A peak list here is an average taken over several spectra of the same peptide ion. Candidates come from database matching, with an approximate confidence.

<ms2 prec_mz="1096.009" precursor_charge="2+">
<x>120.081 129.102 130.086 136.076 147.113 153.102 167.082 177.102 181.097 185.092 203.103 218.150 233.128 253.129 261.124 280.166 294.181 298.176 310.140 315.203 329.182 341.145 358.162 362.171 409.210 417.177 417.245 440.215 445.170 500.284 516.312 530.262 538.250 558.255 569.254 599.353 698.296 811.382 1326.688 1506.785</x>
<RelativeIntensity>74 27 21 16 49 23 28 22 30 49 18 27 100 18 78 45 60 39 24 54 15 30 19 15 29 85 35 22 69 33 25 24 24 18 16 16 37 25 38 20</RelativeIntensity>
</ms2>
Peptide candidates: {"ETPYEPM(+15.99)PEN(+0.98)VEEIVAQAK": "tentative"}
Annotation:
- 129.102: y1-H2O
- 130.086: y1-NH3
- 136.076: imm(Y)
- 147.113: y1
- 203.103: a2
- 218.150: y2
- 310.140: b3-H2O
- 329.182: y3-NH3
- 417.245: y4
- 516.312: y5

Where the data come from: The sample derives from Escherichia coli. Fragmentation method: HCD.